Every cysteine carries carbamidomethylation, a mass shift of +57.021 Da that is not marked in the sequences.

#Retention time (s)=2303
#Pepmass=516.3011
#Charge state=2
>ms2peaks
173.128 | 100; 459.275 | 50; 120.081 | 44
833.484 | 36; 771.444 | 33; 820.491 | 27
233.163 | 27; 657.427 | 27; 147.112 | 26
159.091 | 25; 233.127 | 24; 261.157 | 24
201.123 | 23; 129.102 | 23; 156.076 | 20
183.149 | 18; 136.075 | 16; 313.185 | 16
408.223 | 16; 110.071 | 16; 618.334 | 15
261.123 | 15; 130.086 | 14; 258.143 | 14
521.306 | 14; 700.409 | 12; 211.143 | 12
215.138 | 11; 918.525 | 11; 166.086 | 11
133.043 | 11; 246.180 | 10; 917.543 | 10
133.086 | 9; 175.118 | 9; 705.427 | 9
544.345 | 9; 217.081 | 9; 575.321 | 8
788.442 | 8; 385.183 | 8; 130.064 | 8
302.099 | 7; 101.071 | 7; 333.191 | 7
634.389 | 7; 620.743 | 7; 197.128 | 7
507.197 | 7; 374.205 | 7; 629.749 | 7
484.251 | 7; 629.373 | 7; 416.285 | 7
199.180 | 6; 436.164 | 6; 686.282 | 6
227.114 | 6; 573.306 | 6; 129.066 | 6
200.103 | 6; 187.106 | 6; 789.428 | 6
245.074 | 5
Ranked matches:
  IFAALNGLGR (0.98)
Precursor error: -4.6 ppm
Explained intensity: 17%
Backbone bonds with an ion: 5 of 9
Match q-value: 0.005
Neutral mass: 1030.588 Da
Residues the ladder does not order: L5-G9
Marked peaks: imm F at 120.08; y1 at 175.12; a2 at 233.16; b2 at 261.16; y6 at 629.37; y7 at 700.41; y8 at 771.44; y9 at 918.53
Likely co-fragmented peptide: LPYLQAVVK [z=2] - y1 at 147.11; b2 at 211.14; y2 at 246.18; b3 at 374.21; y4 at 416.29; y5 at 544.35; y6 at 657.43; y7 at 820.49; y8 at 917.54

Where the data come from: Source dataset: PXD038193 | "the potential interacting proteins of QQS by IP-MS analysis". Sample species: Arabidopsis thaliana. Recorded for this sample: material: anthers; time: flower stage 12-15; genotype: QQS overexpression (35S:QQS-Flag); extract: anti-FLAG immunoprecipitation. enzyme=trypsin. How were the spectra acquired? On LTQ, using HCD.